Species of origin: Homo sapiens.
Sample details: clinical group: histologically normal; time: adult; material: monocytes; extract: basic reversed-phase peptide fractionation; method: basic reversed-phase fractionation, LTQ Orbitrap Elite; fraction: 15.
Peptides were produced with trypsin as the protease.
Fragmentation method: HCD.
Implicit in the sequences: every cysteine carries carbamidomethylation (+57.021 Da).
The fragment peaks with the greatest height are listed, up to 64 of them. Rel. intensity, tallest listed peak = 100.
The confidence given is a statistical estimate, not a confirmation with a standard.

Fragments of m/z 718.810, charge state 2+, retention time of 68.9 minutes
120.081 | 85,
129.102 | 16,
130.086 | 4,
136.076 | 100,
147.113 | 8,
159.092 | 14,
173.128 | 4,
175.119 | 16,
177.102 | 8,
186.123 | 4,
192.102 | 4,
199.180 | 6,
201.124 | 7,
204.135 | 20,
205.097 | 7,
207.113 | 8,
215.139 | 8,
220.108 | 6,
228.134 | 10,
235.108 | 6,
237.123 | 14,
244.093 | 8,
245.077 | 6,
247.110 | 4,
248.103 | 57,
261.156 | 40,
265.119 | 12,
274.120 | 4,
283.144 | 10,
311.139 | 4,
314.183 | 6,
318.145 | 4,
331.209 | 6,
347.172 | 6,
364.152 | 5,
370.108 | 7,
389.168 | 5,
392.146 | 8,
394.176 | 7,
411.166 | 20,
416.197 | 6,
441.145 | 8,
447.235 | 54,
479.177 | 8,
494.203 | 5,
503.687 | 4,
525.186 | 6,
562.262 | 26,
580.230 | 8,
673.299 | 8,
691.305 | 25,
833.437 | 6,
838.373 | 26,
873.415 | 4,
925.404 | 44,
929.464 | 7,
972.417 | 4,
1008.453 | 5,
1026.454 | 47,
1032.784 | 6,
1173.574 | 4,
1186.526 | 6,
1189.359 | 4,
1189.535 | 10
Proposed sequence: (+43.01)-GFYTSFEDWGGK (confident, 99%)
Elemental formula: C67H85N15O21; Matched intensity: 77%; Residues whose order the peaks leave open: G1-F2
Annotation: 120.081 (immonium F); 129.102 (y1-H2O); 130.086 (y1-NH3); 136.076 (immonium Y); 147.113 (y1); 159.092 (immonium W); 186.123 (y2-H2O); 204.135 (y2); 207.113 (internal SF-CO); 220.108 (a2); 235.108 (internal SF); 237.123 (internal YT-CO); 245.077 (internal ED); 247.110 (internal YT-H2O); 248.103 (b2); 261.156 (y3); 265.119 (internal YT); 283.144 (internal FY-CO); 311.139 (internal FY); 364.152 (internal SFE); 392.146 (internal FED); 411.166 (b3); 447.235 (y4); 479.177 (internal SFED); 494.203 (b4-H2O); 562.262 (y5); 673.299 (y6-H2O); 691.305 (y6); 838.373 (y7); 925.404 (y8); 1026.454 (y9)